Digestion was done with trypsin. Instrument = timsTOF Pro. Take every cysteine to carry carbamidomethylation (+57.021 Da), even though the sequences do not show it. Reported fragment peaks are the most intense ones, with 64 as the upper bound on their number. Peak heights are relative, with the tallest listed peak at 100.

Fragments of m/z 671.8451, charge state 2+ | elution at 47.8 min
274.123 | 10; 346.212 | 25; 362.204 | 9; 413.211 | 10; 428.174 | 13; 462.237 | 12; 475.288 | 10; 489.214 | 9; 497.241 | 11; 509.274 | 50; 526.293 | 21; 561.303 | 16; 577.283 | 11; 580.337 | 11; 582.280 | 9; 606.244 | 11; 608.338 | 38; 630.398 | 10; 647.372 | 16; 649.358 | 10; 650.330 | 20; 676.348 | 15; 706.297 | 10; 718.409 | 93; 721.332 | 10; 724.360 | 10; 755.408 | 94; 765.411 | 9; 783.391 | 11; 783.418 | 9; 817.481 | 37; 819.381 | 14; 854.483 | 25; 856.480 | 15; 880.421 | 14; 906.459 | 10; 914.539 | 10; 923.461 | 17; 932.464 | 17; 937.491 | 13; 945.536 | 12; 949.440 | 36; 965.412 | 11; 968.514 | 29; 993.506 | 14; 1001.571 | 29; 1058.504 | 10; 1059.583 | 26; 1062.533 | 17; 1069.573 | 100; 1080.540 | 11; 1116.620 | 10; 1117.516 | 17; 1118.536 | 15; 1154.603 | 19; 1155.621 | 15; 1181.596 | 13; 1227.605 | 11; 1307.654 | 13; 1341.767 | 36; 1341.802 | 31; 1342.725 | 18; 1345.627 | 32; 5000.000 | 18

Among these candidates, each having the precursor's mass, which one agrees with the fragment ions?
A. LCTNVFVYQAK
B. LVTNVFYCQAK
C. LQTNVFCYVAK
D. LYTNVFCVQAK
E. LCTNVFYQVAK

The answer is A, LCTNVFVYQAK.

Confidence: 0.99
Ions assigned: 274.123 -> b2, 346.212 -> y3, 462.237 -> int TNVF, 489.214 -> b4, 509.274 -> y4, 526.293 -> y9-H2O++, 608.338 -> y5, 755.408 -> y6, 854.483 -> y7, 968.514 -> y8, 1069.573 -> y9